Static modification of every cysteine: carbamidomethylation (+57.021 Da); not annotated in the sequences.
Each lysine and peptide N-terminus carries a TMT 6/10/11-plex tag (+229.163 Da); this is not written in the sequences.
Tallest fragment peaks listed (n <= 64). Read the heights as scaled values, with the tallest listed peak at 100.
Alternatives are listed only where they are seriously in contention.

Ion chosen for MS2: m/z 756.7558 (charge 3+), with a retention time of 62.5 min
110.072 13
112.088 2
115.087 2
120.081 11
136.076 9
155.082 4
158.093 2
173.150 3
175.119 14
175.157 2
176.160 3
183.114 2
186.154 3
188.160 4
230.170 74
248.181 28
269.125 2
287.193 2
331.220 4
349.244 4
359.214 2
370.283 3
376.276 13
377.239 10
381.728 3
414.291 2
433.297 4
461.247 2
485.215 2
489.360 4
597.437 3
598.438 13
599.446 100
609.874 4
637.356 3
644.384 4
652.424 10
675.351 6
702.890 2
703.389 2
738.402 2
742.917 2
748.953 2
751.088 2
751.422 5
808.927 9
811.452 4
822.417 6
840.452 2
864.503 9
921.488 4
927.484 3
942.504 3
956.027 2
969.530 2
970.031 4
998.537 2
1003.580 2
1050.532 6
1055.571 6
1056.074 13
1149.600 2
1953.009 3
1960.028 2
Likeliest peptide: TNTEFVEVVRPDYLK
Probability correct: 99%
Alternatives: none found
PTMs: only the fixed ones
Chemical formula: C98[13C]8H168N22[15N]2O30
Monoisotopic mass: 2267.2567 Da
Error: -4.9 ppm
Share of listed intensity explained: 40%
Cleavages seen: 11 of 14
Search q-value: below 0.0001
Source protein: Diaminopimelate epimerase (dapF, Q31LW2)
Species: Synechococcus elongatus
Neutral mass: 2267.246 Da
Order not fixed by the main ion series: N2-E4, V9-R10
Marked peaks:
110.072 13 ?
112.088 2 Imm-R-17
115.087 2 ?
120.081 11 Imm-F
136.076 9 Imm-Y
155.082 4 ?
158.093 2 ?
173.150 3 ?
175.119 14 ?
175.157 2 ?
176.160 3 ?
183.114 2 ?
186.154 3 ?
188.160 4 ?
230.170 74 cleaved tag
248.181 28 ?
269.125 2 ?
287.193 2 ?
331.220 4 b1
349.244 4 ?
359.214 2 ?
370.283 3 ?
376.276 13 y1
377.239 10 ?
381.728 3 ?
414.291 2 ?
433.297 4 ?
461.247 2 ?
485.215 2 ?
489.360 4 y2
597.437 3 ?
598.438 13 ?
599.446 100 ?
609.874 4 y8^2
637.356 3 ?
644.384 4 ?
652.424 10 y3
675.351 6 b4
702.890 2 b10^2
703.389 2 b10^2 isotope
738.402 2 ?
742.917 2 ?
748.953 2 ?
751.088 2 p-17^3
751.422 5 b11^2
808.927 9 b12^2
811.452 4 ?
822.417 6 b5
840.452 2 ?
864.503 9 y5
921.488 4 b6
927.484 3 ?
942.504 3 ?
956.027 2 ?
969.530 2 y14^2
970.031 4 y14^2 isotope
998.537 2 ?
1003.580 2 y6-17
1050.532 6 b7
1055.571 6 ?
1056.074 13 ?
1149.600 2 b8
1953.009 3 ?
1960.028 2 ?

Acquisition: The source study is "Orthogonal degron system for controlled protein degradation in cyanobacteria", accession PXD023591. Source species: Synechococcus elongatus PCC 7942 = FACHB-805. Conditions of this sample: strain: PCC 7942; method: TMT labelling, nanoLC-MS/MS Q Exactive HF-X, HCD DDA; mixed conditions: uninduced, 2 h induced, 4 h induced degron system (3 replicates each). The peptides result from digestion with trypsin.